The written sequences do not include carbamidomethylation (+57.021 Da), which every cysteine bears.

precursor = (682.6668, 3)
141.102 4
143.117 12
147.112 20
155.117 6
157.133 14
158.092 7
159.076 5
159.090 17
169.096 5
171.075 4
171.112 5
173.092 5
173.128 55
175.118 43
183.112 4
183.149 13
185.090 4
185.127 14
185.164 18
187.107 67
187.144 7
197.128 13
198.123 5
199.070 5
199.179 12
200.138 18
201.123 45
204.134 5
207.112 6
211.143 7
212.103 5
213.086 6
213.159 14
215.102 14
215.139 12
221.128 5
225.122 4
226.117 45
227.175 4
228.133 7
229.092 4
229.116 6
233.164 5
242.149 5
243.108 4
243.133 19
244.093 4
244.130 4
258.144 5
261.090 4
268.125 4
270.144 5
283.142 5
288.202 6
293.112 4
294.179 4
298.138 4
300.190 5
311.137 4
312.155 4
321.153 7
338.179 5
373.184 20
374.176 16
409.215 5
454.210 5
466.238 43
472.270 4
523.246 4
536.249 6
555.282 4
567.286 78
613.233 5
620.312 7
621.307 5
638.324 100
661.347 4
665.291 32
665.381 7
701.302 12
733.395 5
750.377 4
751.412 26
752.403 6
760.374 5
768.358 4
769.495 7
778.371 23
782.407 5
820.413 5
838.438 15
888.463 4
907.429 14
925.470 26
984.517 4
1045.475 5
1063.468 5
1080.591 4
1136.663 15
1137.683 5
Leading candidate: DVPQFYELESSLATGAYR - firm
Modifications: none
Calculated monoisotopic mass: 2044.9742 Da
Explained intensity: 45%
Bonds covered: 11 of 17
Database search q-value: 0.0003
Protein match: Sec1-like protein (PTTT1_LOCUS5415, A0A8J9SEQ2)
Species: Phaeodactylum tricornutum
Observed mass: 2044.979 Da
Peaks accounted for: 175.118 y1+, 338.179 y2+, 409.215 y3+, 466.238 y4+, 567.286 y5+, 638.324 y6+, 751.412 y7+, 838.438 y8+, 925.470 y9+, 215.102 b2+, 312.155 b3+, 158.092 y1-NH3+, 321.153 y2-NH3+, 620.312 y6-H2O+, 733.395 y7-H2O+, 907.429 y16-H2O++, 187.107 a2+, 373.184 int PQF, 536.249 int PQFY, 665.291 int PQFYE, 778.371 int PQFYEL

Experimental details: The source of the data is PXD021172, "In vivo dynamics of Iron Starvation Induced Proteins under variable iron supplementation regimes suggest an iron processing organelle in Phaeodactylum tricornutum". Sample source (organism): Phaeodactylum tricornutum. The sample: material: cells. The proteins were cleaved with trypsin. Acquired on Q Exactive Plus.